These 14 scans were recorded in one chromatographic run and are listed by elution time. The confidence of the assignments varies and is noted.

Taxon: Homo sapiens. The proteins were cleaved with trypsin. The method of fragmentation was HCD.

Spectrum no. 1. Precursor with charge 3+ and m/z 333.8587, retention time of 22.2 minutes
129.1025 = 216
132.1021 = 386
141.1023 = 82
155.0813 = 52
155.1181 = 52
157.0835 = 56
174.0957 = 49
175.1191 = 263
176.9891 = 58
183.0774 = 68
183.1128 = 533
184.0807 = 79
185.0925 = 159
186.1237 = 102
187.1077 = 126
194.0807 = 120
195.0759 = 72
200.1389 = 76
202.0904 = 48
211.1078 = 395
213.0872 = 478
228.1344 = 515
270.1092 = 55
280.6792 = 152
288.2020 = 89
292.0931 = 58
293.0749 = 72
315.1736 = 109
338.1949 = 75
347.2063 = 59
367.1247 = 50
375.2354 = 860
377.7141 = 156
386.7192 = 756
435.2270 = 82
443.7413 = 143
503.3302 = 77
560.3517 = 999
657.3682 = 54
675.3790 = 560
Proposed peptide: LNPDGKSIR (confidence 0.99)
Peak labels: 560.3517 y5; 375.2354 y3; 386.7192 y7++; 675.3790 y6; 228.1344 b2; 213.0872 int PD; 211.1078 b2-NH3; 175.1191 y1; 185.0925 int PD-CO; 377.7141 y7-H2O++; 280.6792 y5++; 443.7413 y8++; 186.1237 int GK; 288.2020 y2; 435.2270 y8-NH3++; 503.3302 y4; 200.1389 a2; 338.1949 y6++; 270.1092 int PDG; 657.3682 y6-H2O

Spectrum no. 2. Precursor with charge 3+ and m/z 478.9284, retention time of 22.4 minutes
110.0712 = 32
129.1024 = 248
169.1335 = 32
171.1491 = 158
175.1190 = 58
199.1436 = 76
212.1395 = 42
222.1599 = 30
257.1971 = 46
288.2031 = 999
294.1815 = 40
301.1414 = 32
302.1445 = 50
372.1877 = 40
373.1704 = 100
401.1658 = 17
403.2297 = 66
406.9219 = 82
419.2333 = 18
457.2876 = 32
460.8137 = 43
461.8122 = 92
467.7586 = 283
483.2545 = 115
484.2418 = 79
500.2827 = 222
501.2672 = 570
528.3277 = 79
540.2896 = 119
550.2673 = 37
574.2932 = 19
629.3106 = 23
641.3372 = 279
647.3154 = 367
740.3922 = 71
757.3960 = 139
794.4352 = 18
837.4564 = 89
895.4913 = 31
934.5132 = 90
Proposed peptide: KKQ[Deamidated]DPPVTHDLR (confidence 0.99)
Peak labels: 288.2031 y2; 501.2672 b4; 647.3154 int PPVTHD; 467.7586 y8++; 641.3372 y5; 129.1024 b2++; 540.2896 y4; 483.2545 b4-H2O; 373.1704 int KQ[Deamidated]D; 934.5132 y8; 837.4564 y7; 484.2418 b4-NH3; 403.2297 y3; 175.1190 y1; 257.1971 b2; 294.1815 int PPV; 110.0712 imm H; 895.4913 b8; 574.2932 b10++; 419.2333 y7++; 794.4352 b7

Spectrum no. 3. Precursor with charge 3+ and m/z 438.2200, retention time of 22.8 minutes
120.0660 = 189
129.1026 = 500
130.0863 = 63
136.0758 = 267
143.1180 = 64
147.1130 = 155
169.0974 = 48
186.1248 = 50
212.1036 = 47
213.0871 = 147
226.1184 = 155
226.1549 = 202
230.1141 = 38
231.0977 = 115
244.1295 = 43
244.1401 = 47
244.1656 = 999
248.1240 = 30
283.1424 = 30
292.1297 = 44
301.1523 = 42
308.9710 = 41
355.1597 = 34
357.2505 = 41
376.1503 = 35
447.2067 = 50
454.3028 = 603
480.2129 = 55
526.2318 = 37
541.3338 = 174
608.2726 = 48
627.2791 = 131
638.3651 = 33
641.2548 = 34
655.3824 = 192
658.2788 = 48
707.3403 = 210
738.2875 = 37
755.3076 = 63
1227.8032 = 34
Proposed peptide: DKENGNNSPLPK (confidence 0.99)
Peak labels: 244.1656 y2; 454.3028 y4; 129.1026 y1-H2O; 226.1549 y2-H2O; 655.3824 y6; 541.3338 y5; 147.1130 y1; 226.1184 b2-H2O; 130.0863 y1-NH3; 658.2788 b6; 244.1295 b2; 357.2505 y3; 526.2318 b5-H2O; 355.1597 b3-H2O; 641.2548 b6-NH3

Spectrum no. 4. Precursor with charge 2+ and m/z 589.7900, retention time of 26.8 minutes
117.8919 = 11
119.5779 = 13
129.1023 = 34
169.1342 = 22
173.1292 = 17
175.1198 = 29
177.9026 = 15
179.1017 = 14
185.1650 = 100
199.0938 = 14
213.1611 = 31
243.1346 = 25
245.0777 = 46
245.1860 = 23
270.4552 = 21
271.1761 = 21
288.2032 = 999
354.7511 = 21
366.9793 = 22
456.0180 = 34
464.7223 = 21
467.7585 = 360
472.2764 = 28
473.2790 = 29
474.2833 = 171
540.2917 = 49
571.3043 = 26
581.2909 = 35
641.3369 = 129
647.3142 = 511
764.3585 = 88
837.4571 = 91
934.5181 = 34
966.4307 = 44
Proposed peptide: Q[Deamidated]DPPVTHDLR (confidence 0.90)
Peak labels: 288.2032 y2; 647.3142 int PPVTHD; 467.7585 y8++; 641.3369 y5; 837.4571 y7; 540.2917 y4; 245.0777 b2; 581.2909 precursor-NH3++; 934.5181 y8; 175.1198 y1; 271.1761 y2-NH3

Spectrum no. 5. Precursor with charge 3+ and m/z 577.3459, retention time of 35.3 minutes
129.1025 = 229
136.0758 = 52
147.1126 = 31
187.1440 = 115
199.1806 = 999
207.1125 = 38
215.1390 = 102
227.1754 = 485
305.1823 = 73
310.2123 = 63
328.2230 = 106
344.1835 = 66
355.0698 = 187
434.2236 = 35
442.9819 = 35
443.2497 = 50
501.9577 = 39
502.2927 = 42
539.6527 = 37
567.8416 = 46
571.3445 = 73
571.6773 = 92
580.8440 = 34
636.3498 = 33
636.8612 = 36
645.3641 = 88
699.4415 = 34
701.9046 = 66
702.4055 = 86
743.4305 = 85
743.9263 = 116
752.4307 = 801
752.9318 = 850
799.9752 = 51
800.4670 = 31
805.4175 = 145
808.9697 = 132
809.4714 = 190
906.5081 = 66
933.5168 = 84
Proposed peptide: ILTIEVKKGWKEGTK (confidence 0.99)
Peak labels: 199.1806 a2; 752.9318 y13++ isotope; 752.4307 y13++; 227.1754 b2; 129.1025 y1-H2O; 809.4714 y14++ isotope; 805.4175 y7; 808.9697 y14++; 743.9263 y13-H2O++ isotope; 187.1440 int LT-CO; 328.2230 b3; 215.1390 int LT; 571.6773 precursor-H2O+++ isotope; 645.3641 y11++; 702.4055 y12++ isotope; 743.4305 y13-H2O++; 933.5168 y8; 571.3445 precursor-H2O+++; 305.1823 y3; 701.9046 y12++; 344.1835 int TIE; 310.2123 b3-H2O; 799.9752 y14-H2O++; 443.2497 int TIEV; 502.2927 y13+++ isotope; 501.9577 y13+++; 539.6527 y14+++; 434.2236 y4; 580.8440 y10++; 800.4670 y14-NH3++; 147.1126 y1

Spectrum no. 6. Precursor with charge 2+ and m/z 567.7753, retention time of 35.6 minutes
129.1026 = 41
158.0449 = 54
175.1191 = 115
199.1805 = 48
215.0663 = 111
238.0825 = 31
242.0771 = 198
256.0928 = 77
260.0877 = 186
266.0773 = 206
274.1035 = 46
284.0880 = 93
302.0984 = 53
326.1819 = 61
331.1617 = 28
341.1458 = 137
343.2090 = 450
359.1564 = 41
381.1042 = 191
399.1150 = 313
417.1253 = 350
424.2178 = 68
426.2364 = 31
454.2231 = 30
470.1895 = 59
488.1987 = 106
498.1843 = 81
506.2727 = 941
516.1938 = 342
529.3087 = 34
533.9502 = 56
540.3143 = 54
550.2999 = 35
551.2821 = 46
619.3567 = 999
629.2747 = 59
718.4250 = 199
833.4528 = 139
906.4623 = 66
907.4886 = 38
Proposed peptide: [Acetyl]-DGSDVIYPAR (confidence 0.99)
Peak labels: 619.3567 y5; 506.2727 y4; 343.2090 y3; 417.1253 b4; 516.1938 b5; 399.1150 b4-H2O; 718.4250 y6; 242.0771 int GSD-H2O; 260.0877 int GSD; 833.4528 y7; 175.1191 y1; 215.0663 b2; 488.1987 a5; 284.0880 b3-H2O; 498.1843 b5-H2O; 326.1819 y3-NH3; 629.2747 b6; 158.0449 b1; 302.0984 b3; 274.1035 a3; 359.1564 int GSDV

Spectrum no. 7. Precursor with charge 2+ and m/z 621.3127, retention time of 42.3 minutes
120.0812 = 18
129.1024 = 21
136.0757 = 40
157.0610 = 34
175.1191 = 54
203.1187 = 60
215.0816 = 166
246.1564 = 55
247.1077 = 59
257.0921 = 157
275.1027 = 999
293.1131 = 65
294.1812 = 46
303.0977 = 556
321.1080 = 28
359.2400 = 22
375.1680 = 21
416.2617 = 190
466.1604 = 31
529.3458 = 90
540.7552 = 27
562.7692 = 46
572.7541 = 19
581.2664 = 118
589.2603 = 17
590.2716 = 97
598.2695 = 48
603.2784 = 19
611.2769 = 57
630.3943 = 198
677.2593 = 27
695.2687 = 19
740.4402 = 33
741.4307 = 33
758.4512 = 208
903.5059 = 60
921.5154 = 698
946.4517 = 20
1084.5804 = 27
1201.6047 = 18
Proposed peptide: [Acetyl]-DYYQTLGLAR (confidence 0.99)
Peak labels: 921.5154 y8; 303.0977 b2-H2O; 758.4512 y7; 630.3943 y6; 416.2617 y4; 529.3458 y5; 293.1131 a2; 903.5059 y8-H2O; 246.1564 y2; 175.1191 y1; 136.0757 imm Y; 741.4307 y7-NH3; 740.4402 y7-H2O; 466.1604 b3-H2O; 321.1080 b2; 1084.5804 y9; 359.2400 y3; 695.2687 b5-H2O

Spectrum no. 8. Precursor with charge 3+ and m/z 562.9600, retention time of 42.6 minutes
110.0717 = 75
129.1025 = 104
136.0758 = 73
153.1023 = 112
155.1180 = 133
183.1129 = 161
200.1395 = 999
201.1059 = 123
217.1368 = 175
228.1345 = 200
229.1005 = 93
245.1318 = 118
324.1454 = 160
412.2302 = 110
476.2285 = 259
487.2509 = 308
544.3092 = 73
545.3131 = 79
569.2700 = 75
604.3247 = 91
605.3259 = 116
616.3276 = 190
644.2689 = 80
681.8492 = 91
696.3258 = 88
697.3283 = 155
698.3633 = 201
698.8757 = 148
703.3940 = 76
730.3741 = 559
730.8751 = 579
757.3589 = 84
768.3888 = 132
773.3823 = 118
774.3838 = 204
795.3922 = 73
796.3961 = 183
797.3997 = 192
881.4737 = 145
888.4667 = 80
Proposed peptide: NIPMSVNDIVKPGM[Oxidation]R (confidence 0.90)
Peak labels: 200.1395 a2; 730.8751 y13++ isotope; 730.3741 y13++; 487.2509 y13+++; 476.2285 y4; 228.1345 b2; 616.3276 y11++; 412.2302 y4-CH4SO; 681.8492 y12++; 604.3247 y5; 644.2689 int PMSVND; 703.3940 y6

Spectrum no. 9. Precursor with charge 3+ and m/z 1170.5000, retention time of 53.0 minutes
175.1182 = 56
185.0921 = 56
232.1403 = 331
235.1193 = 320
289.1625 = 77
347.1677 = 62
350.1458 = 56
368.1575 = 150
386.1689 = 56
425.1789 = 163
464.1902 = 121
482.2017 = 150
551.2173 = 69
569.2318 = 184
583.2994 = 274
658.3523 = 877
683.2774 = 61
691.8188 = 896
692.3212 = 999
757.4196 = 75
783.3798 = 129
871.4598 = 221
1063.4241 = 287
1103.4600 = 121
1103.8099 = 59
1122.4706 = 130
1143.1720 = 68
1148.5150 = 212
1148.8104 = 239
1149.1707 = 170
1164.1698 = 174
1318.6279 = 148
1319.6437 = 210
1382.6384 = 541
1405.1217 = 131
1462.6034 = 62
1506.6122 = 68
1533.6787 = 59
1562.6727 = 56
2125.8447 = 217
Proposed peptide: GSGPSGGSGGGAN[Deamidated]GTSFSYTFHGDPHAMFAEFFGGR (confidence 0.60) or something else (confidence 0.40)
Peak labels: 232.1403 y2; 1063.4241 b24-H2O++; 583.2994 y5; 2125.8447 b24-H2O; 569.2318 b8-H2O; 425.1789 b6-H2O; 368.1575 b5-H2O; 482.2017 b7-H2O; 1405.1217 y26++; 783.3798 y7; 289.1625 y3; 683.2774 b10-H2O; 1562.6727 y31++; 350.1458 int DPH; 386.1689 b5; 175.1182 y1

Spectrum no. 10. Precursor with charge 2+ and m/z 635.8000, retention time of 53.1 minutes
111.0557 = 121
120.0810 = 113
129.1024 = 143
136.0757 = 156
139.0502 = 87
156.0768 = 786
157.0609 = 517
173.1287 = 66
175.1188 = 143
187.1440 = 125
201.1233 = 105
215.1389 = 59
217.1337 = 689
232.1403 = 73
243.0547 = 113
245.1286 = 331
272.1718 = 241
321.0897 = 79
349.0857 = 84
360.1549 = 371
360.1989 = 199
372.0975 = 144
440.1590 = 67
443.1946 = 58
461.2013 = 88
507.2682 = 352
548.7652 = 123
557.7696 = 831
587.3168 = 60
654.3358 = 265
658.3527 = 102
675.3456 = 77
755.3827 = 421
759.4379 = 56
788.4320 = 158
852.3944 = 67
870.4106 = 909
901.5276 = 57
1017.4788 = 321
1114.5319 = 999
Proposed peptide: [Acetyl]-NPFDTFFGQR (confidence 0.90)
Peak labels: 1114.5319 y9; 870.4106 y7; 557.7696 y9++; 217.1337 int PF-CO; 157.0609 b1; 755.3827 y6; 360.1549 int PFD; 507.2682 y4; 245.1286 int PF; 1017.4788 y8; 654.3358 y5; 360.1989 y3; 175.1188 y1; 548.7652 y9-H2O++; 120.0810 imm F; 461.2013 int PFDT; 852.3944 y7-H2O

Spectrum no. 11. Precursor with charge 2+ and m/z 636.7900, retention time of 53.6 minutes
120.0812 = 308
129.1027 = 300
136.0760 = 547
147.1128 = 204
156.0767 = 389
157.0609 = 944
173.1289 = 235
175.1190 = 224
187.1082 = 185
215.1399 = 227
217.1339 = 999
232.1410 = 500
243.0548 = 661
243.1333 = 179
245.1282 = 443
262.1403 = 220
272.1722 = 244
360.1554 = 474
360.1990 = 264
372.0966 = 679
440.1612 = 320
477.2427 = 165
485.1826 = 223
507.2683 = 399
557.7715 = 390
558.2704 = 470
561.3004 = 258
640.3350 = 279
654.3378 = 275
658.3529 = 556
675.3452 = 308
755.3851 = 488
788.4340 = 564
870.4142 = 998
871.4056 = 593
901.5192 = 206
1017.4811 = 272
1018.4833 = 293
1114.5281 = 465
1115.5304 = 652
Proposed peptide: [Carbamyl]-N[Deamidated]PFDTFFGQR (confidence 0.45) or [Carbamyl]-NPFDTFFGQR selected as M+1 (confidence 0.45)
Peak labels (best match): 870.4142 y7; 755.3851 y6; 360.1554 int PFD; 558.2704 y9++ isotope; 1114.5281 y9; 507.2683 y4; 557.7715 y9++; 120.0812 imm F; 1018.4833 y8 isotope; 654.3378 y5; 1017.4811 y8; 360.1990 y3; 175.1190 y1

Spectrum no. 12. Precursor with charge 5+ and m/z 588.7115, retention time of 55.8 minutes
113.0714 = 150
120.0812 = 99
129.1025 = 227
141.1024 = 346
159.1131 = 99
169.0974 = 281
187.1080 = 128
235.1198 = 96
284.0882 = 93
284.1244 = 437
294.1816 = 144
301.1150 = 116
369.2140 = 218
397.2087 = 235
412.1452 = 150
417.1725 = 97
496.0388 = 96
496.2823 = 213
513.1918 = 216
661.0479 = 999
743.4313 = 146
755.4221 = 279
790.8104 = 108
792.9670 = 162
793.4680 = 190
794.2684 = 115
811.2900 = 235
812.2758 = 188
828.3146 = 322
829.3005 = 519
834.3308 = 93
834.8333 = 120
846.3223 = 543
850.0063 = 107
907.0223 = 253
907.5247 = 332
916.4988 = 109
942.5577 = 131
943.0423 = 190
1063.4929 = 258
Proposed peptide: EGDQTSNNIPADIVFVLKDKPHNIFK (confidence 0.90)
Peak labels: 661.0479 y17+++; 846.3223 b8; 829.3005 b8-NH3; 284.1244 int PAD; 141.1024 int PA-CO; 907.5247 y15++ isotope; 828.3146 b8-H2O; 169.0974 int PA; 755.4221 y6; 907.0223 y15++; 397.2087 int IPAD; 129.1025 y1-H2O; 513.1918 b5-H2O; 793.4680 y13++ isotope; 792.9670 y13++; 412.1452 b4-H2O; 743.4313 y12++; 294.1816 y2; 301.1150 int GDQ; 120.0812 imm F; 417.1725 int TSNN; 235.1198 int PH; 284.0882 b3-H2O

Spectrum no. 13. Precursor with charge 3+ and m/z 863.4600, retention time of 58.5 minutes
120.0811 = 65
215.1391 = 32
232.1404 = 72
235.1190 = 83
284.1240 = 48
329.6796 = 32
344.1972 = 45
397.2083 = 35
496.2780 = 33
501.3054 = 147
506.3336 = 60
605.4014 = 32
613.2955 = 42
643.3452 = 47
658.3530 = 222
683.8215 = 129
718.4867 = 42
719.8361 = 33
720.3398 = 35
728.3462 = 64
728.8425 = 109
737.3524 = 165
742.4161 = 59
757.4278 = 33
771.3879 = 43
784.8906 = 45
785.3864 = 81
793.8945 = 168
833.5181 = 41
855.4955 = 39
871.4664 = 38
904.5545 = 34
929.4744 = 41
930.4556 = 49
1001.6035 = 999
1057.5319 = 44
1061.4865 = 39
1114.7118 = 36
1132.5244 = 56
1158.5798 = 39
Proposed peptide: [Acetyl]-ITFPKEGDQTSNNIPADIVFVLK (confidence 0.85) or ITFPK[Acetyl]EGDQTSNNIPADIVFVLK (confidence 0.05)
Peak labels (best match): 1001.6035 y9; 501.3054 y9++; 728.8425 b13-H2O++; 785.3864 b14-H2O++; 120.0811 imm F; 506.3336 y4; 930.4556 b8; 284.1240 int PAD; 643.3452 int PADIVF; 718.4867 y6; 833.5181 y7; 397.2083 int IPAD; 904.5545 y8; 496.2780 int PADIV; 605.4014 y5

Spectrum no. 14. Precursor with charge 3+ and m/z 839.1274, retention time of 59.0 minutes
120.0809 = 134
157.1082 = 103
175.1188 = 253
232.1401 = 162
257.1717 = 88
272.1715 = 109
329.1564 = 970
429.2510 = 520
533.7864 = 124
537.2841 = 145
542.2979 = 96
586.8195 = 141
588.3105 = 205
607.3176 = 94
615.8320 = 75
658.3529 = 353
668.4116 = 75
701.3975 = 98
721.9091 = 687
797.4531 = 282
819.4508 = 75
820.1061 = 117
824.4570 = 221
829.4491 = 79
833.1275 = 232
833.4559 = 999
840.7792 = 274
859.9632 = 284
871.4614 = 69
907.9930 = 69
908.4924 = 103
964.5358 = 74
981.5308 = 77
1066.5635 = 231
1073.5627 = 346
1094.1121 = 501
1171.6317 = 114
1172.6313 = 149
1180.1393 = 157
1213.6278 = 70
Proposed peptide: RGDLIIEFEVIFPERIPQTSR (confidence 0.99)
Peak labels: 833.4559 precursor-NH3+++; 329.1564 b3; 721.9091 y12++; 429.2510 y7++; 1094.1121 y18++; 1073.5627 b9; 859.9632 y14++; 797.4531 b7; 175.1188 y1; 833.1275 precursor-H2O+++; 1066.5635 y9-NH3; 588.3105 y5; 1180.1393 y20++; 1172.6313 b10; 537.2841 b9++; 586.8195 b10++; 120.0809 imm F; 533.7864 y9-NH3++; 1171.6317 y20-NH3++; 908.4924 b15++ isotope; 157.1082 y1-H2O; 701.3975 y6; 542.2979 y9++; 607.3176 y10-NH3++; 668.4116 b6; 615.8320 y10++; 964.5358 b16++; 1213.6278 y10-NH3; 907.9930 b15++